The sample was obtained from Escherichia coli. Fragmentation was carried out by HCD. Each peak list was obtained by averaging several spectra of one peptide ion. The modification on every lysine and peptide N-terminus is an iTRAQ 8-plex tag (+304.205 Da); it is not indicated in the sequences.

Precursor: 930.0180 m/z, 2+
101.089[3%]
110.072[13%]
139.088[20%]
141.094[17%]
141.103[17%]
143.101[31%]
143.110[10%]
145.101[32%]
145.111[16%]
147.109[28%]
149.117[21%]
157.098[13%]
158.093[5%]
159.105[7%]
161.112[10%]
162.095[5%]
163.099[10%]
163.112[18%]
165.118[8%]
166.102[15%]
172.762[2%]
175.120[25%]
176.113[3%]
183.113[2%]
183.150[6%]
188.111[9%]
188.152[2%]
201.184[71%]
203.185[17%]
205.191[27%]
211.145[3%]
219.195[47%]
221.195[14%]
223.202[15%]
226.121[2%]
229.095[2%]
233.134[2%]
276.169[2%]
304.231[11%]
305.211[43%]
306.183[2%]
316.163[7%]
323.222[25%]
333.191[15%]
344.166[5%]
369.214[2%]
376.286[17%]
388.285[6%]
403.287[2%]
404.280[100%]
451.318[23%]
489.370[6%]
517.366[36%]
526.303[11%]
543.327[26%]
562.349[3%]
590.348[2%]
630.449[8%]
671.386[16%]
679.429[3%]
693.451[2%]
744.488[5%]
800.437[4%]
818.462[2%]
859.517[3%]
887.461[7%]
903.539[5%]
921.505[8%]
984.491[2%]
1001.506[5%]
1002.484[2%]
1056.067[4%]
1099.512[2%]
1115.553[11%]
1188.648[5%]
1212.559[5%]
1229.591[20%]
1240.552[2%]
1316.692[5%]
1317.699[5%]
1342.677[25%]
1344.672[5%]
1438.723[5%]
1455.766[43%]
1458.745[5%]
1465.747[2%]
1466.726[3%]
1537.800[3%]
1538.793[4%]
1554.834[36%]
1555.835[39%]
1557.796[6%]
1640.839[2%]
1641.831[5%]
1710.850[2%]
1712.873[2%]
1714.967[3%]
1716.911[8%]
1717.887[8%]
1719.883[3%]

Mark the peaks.
| m/z | ion |
|---|---|
| 404.280 | b1 |
| 305.211 | whole tag |
| 1455.766 | y13 |
| 517.366 | b2 |
| 543.327 | y5 |
| 175.120 | y1 |
| 1342.677 | y12 |
| 1229.591 | y11 |
| 376.286 | a1 |
| 671.386 | y6 |
| 333.191 | y3 |
| 1115.553 | y10 |
| 526.303 | y5-NH3 |
| 630.449 | b3 |
| 921.505 | p-NH3^2 |
| 887.461 | y8 |
| 316.163 | y3-NH3 |
| 489.370 | a2 |
| 744.488 | b4 |
| 1317.699 | b9 13C |
| 1438.723 | y13-NH3 |
| 1316.692 | b9 |
| 158.093 | y1-NH3 |
| 1212.559 | y11-NH3 |
| 1188.648 | b8 |
| 1001.506 | y9 |
| 800.437 | y7 |
| 984.491 | y9-NH3 |
| 369.214 | int. PIGT |
| 276.169 | y2 |

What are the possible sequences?
VLLNNNSEQPIGTR
Confidence: 0.99
Other contenders: -

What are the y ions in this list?
y1, y2, y3, y5, y6, y7, y8, y9, y10, y11, y12 and y13.

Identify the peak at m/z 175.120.
The signal at m/z 175.120 corresponds to y1, namely the last residue (R), charge 1+.